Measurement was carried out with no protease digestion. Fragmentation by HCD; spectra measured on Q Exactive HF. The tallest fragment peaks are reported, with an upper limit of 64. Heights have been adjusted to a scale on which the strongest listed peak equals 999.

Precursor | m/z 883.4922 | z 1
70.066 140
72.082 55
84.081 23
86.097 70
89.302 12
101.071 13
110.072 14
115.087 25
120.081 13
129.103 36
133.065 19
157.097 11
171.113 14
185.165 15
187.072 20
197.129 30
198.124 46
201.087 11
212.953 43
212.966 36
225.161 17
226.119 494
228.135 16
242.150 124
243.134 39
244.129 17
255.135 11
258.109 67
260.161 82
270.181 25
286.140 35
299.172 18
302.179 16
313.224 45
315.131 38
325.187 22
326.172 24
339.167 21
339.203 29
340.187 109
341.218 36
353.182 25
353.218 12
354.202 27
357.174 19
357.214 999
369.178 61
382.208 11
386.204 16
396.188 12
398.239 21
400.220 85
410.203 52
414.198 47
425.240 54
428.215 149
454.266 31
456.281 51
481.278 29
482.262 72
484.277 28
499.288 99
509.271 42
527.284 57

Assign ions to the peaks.
260.161 y2+; 357.214 y3+; 456.281 y4+; 187.072 b2+; 258.109 b3+; 315.131 b4+; 428.215 b5+; 527.284 b6+; 242.150 y2-H2O+; 339.203 y3-H2O+; 410.203 b5-H2O+; 509.271 b6-H2O+; 400.220 a5+; 499.288 a6+; 171.113 internal GL; 197.129 internal VP; 198.124 internal PQ-CO; 201.087 internal EA; 226.119 internal PQ; 270.181 internal GLV; 325.187 internal VPQ; 341.218 internal AGLV; 70.066 immonium P; 72.082 immonium V; 86.097 immonium L/I; 101.071 immonium Q

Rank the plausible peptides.
1) GEAGLVPQL | very strong, 99%